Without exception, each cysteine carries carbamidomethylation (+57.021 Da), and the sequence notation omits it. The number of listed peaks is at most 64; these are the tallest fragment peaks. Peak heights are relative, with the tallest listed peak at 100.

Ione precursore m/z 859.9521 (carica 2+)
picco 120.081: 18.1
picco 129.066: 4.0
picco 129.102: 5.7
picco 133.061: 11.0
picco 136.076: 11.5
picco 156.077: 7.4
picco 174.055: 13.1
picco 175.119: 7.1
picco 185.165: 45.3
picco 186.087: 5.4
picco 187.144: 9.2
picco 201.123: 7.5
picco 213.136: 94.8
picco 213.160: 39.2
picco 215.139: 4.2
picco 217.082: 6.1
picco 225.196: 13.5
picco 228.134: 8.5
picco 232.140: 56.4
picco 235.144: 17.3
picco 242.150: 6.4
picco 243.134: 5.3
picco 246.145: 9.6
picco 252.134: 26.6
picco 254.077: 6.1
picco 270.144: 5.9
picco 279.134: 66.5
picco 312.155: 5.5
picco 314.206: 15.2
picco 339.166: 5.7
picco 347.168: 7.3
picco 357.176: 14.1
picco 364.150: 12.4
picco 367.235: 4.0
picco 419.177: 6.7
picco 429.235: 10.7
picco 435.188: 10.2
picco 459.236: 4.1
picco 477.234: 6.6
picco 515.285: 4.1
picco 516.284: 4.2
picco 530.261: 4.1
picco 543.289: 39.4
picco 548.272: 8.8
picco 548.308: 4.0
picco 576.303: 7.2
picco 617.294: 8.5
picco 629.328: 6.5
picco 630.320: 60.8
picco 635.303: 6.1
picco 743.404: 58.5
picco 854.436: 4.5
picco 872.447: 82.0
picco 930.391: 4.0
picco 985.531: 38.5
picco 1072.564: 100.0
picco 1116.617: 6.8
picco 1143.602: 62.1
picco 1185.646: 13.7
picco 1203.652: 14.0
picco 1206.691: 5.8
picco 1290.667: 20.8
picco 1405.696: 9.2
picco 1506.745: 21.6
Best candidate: LVTDFASLELSPVDGR
Confidence: confident, 99%
Calculated mass: 1717.8887 Da; Bond coverage: 13 of 15; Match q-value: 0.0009
Fragment assignments:
y1+: 175.119
y2+: 232.140
y3+: 347.168
y5+: 543.289
y6+: 630.320
y7+: 743.404
y8+: 872.447
y9+: 985.531
y10+: 1072.564
y11+: 1143.602
y12+: 1290.667
y13+: 1405.696
y14+: 1506.745
b2+: 213.160
b3+: 314.206
b4+: 429.235
b5+: 576.303
y8-H2O+: 854.436
b6-H2O+: 629.328
a2+: 185.165
a5+: 548.308
VT internal: 201.123
LE-CO internal: 215.139
TD internal: 217.082
LE internal: 243.134
PVD internal: 312.155
TDF internal: 364.150
TDFA internal: 435.188
Imm-F: 120.081

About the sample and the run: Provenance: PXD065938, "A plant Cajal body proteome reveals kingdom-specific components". The sample was obtained from Nicotiana benthamiana. Sample details: material: leaf; extract: streptavidin-enriched biotinylated proteins; treatment: biotin labelling; method: Q Exactive HF, top7; pooled peak list. For digestion, trypsin was used. These are deconvoluted peaks, so an ion of higher charge, the precursor included, can appear at its 1+ m/z.